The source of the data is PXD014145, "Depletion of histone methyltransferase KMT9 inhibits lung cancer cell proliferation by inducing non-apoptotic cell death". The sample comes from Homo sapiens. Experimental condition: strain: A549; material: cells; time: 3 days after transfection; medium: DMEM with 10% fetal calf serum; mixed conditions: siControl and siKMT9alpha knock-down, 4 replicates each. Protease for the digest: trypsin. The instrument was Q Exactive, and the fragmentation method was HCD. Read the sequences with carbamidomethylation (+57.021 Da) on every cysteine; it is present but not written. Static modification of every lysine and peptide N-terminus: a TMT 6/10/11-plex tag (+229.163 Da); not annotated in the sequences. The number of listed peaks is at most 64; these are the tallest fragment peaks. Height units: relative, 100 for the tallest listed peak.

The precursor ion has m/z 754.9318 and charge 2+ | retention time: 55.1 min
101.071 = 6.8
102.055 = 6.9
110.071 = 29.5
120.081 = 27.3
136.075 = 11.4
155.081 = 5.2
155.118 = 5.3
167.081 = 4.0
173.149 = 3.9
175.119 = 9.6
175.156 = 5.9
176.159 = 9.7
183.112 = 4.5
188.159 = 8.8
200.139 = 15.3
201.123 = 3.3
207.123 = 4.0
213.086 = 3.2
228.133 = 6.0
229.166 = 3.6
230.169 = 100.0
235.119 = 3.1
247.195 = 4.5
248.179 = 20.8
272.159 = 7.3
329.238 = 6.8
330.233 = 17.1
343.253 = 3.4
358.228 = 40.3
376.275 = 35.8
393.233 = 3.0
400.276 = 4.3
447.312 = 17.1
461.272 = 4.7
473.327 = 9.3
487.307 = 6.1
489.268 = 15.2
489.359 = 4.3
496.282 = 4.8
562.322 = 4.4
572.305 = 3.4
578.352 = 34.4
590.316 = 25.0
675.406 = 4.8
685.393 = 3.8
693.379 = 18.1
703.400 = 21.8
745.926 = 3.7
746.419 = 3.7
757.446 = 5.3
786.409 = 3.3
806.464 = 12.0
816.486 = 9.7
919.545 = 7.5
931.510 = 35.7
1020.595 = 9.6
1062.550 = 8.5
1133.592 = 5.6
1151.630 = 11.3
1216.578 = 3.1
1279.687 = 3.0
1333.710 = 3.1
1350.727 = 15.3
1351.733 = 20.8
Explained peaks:
| m/z | ion |
|---|---|
| 376.275 | y1 +K |
| 447.312 | y2 +A |
| 578.352 | y3 +M |
| 693.379 | y4 +D |
| 806.464 | y5 +L |
| 919.545 | y6 +L |
| 1020.595 | y7 +T |
| 1151.630 | y8 +M |
| 358.228 | b1 +Q |
| 489.268 | b2 +M |
| 590.316 | b3 +T |
| 703.400 | b4 +L |
| 816.486 | b5 +L |
| 931.510 | b6 +D |
| 1062.550 | b7 +M |
| 1133.592 | b8 +A |
| 572.305 | b3-H2O |
| 685.393 | b4-H2O |
| 330.233 | a1 |
| 461.272 | a2 |
| 562.322 | a3 |
| 675.406 | a4 |
| 745.926 | precursor-H2O^2+ |
| 746.419 | precursor-NH3^2+ |
| 101.071 | Imm-Q |
| 230.169 | tag ion |
First choice: QMTLLDMAK
Certainty: very high
Mods: only the fixed ones | Theoretical neutral mass: 1507.8508 Da | Share of listed intensity explained: 61% | Backbone bonds with an ion: 8 of 8 | From protein: Tyrosine-protein kinase BAZ1B (BAZ1B, Q9UIG0) | Species: Homo sapiens | Neutral mass: 1507.849 Da